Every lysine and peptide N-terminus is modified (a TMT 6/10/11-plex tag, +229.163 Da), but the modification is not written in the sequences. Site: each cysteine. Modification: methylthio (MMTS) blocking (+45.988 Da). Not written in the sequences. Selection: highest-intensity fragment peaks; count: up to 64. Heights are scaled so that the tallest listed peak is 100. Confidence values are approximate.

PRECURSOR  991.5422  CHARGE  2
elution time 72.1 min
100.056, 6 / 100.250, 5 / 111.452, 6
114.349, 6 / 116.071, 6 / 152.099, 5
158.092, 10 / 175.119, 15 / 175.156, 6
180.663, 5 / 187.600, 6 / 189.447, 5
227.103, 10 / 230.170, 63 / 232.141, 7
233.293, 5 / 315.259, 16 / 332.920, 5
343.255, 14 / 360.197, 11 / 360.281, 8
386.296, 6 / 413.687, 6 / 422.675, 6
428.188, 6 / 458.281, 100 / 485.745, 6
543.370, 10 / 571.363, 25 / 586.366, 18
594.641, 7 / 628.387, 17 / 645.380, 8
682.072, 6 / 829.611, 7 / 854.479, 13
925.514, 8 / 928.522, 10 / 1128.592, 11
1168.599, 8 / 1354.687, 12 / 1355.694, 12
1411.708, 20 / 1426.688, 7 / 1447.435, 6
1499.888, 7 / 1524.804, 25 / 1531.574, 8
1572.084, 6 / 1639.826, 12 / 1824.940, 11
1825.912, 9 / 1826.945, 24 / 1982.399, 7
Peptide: LDLGPEAENVELIQGR
Assignment confidence: confident
Other contenders: none
Mass error: +0.8 ppm | Explained intensity: 68% | Bond coverage: 12 of 15 | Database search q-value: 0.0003 | From protein: Endoglin (ENG, G1SSF2) | Observed mass: 1981.070 Da
Identified fragments:
ion	m/z
b2+	458.28
tag ion	230.17
y14+	1524.80
b3+	571.36
y13+	1411.71
y5+	586.37
b4+	628.39
a1+	315.26
y1+	175.12
b1+	343.26
b6+	854.48
y15+	1639.83
y12+ iso1	1355.69
y12+	1354.69
y3+	360.20
y10+	1128.59
y8+	928.52
y1-NH3+	158.09
a3+	543.37
PE internal	227.10
b9+	1168.60
b7+	925.51
y2+	232.14

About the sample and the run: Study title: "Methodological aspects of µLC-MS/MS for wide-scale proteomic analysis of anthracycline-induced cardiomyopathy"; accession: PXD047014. The sample is from Oryctolagus cuniculus. Conditions of this sample: strain: New Zealand White; material: left ventricular myocardium; tmt channels: daunorubicin-treated and saline control, 3 animals each. Protease: trypsin. Spectra from Q Exactive, fragmentation method HCD.